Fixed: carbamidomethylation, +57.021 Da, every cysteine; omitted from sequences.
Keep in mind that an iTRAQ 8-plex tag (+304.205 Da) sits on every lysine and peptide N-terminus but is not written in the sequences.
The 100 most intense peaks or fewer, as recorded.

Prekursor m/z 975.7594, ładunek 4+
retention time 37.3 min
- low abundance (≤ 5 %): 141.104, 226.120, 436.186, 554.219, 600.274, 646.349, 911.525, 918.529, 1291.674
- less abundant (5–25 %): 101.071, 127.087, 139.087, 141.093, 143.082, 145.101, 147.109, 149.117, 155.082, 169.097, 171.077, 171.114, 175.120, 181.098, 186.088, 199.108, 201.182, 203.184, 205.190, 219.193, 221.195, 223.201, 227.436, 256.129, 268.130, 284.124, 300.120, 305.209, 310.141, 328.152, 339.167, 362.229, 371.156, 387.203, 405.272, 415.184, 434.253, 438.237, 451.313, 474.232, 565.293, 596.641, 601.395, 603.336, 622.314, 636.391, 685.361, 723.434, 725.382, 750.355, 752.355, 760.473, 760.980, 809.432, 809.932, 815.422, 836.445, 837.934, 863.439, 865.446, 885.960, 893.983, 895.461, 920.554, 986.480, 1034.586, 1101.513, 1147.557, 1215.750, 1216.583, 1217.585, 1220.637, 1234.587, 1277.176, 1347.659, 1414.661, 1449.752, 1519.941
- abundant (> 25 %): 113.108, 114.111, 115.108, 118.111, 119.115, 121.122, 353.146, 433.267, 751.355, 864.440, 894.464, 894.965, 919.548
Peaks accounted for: 101.071 -> Q immonium, 113.108 -> reporter ion, 114.111 -> reporter ion, 115.108 -> reporter ion, 118.111 -> reporter ion, 119.115 -> reporter ion, 121.122 -> reporter ion, 284.124 -> int PGE, 305.209 -> cleaved tag, 371.156 -> int PGES, 434.253 -> b1, 451.313 -> y1, 565.293 -> b2, 601.395 -> int PAK, 622.314 -> b3, 636.391 -> y3, 723.434 -> y4, 751.355 -> b4, 752.355 -> b4 M+1, 760.473 -> y9(2+), 760.980 -> y9(2+) M+1, 836.445 -> a5, 864.440 -> b5, 865.446 -> b5 M+1, 911.525 -> y12(2+), 919.548 -> y6, 920.554 -> y6 M+1, 1147.557 -> b8, 1216.583 -> b9-18, 1217.585 -> b9-18 M+1, 1234.587 -> b9, 1277.176 -> y19(2+), 1347.659 -> b10, 1519.941 -> y9
Peptide: EMGEIPGESIPTESSTESSQPAKPVSGQK, 0.99
Modifications: only the fixed ones; Error: -3.9 ppm; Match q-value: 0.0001; Measured neutral mass: 3899.008 Da

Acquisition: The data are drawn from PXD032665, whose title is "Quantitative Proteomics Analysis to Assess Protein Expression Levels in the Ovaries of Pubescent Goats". Species: Capra hircus. Sample details: strain: Anhui white goat; material: ovary; itraq mix: prepubertal and pubertal ovaries. Proteins were digested with trypsin. The peptides were measured on Q Exactive HF.